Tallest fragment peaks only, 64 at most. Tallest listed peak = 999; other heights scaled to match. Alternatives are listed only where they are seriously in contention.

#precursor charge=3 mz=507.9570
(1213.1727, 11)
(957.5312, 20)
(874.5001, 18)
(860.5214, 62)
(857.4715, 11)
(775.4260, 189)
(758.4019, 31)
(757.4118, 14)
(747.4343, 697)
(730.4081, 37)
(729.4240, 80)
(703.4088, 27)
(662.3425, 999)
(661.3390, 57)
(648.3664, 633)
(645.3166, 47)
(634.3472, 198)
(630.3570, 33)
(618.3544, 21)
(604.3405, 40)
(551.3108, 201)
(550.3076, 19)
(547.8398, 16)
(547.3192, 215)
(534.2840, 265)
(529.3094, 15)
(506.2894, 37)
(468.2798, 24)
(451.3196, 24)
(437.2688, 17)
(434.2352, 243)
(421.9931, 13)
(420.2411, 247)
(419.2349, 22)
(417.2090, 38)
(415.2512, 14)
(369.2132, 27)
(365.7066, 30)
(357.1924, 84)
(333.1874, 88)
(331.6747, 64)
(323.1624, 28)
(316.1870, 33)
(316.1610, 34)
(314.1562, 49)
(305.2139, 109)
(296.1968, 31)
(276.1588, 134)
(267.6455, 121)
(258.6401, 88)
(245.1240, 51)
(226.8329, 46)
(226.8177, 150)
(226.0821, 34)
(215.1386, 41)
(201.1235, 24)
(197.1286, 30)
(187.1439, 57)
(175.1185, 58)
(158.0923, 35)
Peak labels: y1 +R at 175.1185, y3 +AS at 333.1874, y4 +T at 434.2352, y5 +L at 547.3192, y6 +T at 648.3664, y7 +V at 747.4343, y8 +I at 860.5214, b1 +(+304.21)-D at 420.2411, b2 +N at 534.2840, b3 +Q at 662.3425, b4 +I at 775.4260, b5 +V at 874.5001, y1-NH3 at 158.0923, y2-NH3 at 245.1240, y3-NH3 at 316.1610, y4-NH3 at 417.2090, y5-H2O at 529.3094, y6-H2O at 630.3570, y7-H2O at 729.4240, y7-NH3 at 730.4081, y7-NH3^2 at 365.7066, b3-NH3 at 645.3166, b4-H2O at 757.4118, b4-NH3 at 758.4019, b5-NH3 at 857.4715, b6-H2O at 957.5312, a2 at 506.2894, a3 at 634.3472, TL-CO internal at 187.1439, TL-H2O internal at 197.1286, VT internal at 201.1235, TL internal at 215.1386, TLT internal at 316.1870, VTLT internal at 415.2512, intact tag at 305.2139
Sequence: (+304.21)-DNQIVTLTASR, almost certain
Modifications: a TMTpro tag on the N-terminus | Calculated monoisotopic mass: 1520.8483 Da | Error: +0.6 ppm | Explained intensity: 78% | Bonds covered: 9 of 10 | Observed mass: 1520.849 Da | Order not fixed by the main ion series: A9-S10

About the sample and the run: Proteins were cut into peptides with trypsin. Mass spectrometer: Orbitrap Fusion Lumos.